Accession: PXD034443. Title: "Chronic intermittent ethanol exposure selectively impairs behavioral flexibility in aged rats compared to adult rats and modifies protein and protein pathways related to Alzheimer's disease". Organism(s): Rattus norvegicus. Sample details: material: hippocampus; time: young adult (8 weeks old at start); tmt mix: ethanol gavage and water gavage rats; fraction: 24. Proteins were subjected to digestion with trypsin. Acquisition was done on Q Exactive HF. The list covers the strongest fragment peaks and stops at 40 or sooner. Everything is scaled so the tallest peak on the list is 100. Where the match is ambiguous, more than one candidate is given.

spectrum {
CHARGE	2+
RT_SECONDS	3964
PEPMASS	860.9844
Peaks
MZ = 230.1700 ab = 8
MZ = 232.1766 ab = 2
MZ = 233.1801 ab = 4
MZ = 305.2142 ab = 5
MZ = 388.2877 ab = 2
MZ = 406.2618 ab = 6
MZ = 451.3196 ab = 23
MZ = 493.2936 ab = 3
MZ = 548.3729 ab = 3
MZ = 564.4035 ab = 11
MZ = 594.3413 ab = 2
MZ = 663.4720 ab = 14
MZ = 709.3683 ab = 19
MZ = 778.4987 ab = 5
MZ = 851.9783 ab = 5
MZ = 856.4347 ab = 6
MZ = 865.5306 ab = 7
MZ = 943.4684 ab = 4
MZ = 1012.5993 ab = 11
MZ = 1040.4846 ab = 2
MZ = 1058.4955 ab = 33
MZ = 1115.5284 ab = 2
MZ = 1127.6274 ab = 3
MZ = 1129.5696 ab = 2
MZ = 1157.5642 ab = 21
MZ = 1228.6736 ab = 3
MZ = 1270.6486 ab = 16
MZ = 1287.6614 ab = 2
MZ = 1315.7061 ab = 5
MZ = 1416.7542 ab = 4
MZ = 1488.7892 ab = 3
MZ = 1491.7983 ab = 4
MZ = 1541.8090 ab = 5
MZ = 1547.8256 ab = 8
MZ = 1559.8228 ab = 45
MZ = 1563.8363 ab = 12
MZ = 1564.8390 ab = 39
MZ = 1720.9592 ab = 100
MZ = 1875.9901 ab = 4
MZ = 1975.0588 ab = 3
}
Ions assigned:
m/z 451.3196: y1 +K(+304.21)
m/z 564.4035: y2 +I
m/z 663.4720: y3 +V
m/z 778.4987: y4 +D
m/z 865.5306: y5 +S
m/z 1012.5993: y6 +F
m/z 1127.6274: y7 +D
m/z 1228.6736: y8 +T
m/z 1315.7061: y9 +S
m/z 406.2618: b1 +(+304.21)-T
m/z 493.2936: b2 +S
m/z 594.3413: b3 +T
m/z 709.3683: b4 +D
m/z 856.4347: b5 +F
m/z 943.4684: b6 +S
m/z 1058.4955: b7 +D
m/z 1157.5642: b8 +V
m/z 1270.6486: b9 +I
m/z 1040.4846: b7-H2O
m/z 1129.5696: a8
m/z 851.9783: p-H2O²⁺
m/z 1720.9592: p
m/z 305.2142: whole tag
Sequence: (+304.21)-TSTDFSDVIK(+304.21)
Probability: 99%
Monoisotopic mass: 1719.9540 Da | Neutral mass: 1719.954 Da